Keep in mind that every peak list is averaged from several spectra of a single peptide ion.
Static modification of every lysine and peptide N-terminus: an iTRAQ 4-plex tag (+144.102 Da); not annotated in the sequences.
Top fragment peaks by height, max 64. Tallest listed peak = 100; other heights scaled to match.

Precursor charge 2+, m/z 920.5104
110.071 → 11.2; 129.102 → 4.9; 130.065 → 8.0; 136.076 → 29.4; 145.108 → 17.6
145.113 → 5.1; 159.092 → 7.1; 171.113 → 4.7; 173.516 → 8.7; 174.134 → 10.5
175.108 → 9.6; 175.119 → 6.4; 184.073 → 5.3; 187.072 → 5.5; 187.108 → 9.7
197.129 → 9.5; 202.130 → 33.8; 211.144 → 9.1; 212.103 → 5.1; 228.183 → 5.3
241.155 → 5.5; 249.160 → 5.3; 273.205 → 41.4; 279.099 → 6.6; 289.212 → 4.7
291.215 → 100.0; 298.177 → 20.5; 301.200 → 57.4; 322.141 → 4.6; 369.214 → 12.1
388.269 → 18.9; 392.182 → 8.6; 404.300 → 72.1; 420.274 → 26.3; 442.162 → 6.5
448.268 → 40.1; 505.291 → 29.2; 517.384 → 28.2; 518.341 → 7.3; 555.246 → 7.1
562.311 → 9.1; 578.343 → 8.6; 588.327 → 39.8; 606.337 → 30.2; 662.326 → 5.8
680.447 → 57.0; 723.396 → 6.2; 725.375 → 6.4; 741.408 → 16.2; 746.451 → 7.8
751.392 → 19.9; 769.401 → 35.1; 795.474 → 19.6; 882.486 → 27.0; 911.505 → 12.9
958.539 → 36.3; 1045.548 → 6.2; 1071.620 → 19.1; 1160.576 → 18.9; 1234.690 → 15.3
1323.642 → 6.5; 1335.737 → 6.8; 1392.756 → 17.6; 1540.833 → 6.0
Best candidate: GVFGTYIYDYLLK
Certainty: confident
Alternatives: n/a
Mods: only the fixed ones
Molecular formula: C85[13C]6H134N16[15N]2O22
Monoisotopic mass: 1839.0062 Da
Intensity explained: 80%
Order not shown by the fragments: none
Explained peaks: y1 at 291.215, y2 at 404.300, y3 at 517.384, y4 at 680.447, y5 at 795.474, y6 at 958.539, y7 at 1071.620, y8 at 1234.690, y9 at 1335.737, y10 at 1392.756, b1 at 202.130, b2 at 301.200, b3 at 448.268, b4 at 505.291, b5 at 606.337, b6 at 769.401, b7 at 882.486, b8 at 1045.548, b9 at 1160.576, b10 at 1323.642, b5-H2O at 588.327, b6-H2O at 751.392, a1 at 174.134, a2 at 273.205, a3 at 420.274, a5 at 578.343, a6 at 741.408, precursor-H2O 2+ at 911.505, internal-YD at 279.099, internal-GTY at 322.141, internal-IYD at 392.182, internal-YDY at 442.162, internal-YIYD at 555.246, Y immonium at 136.076, tag ion at 145.108

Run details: Derived from Plasmodium falciparum. Fragmented using HCD.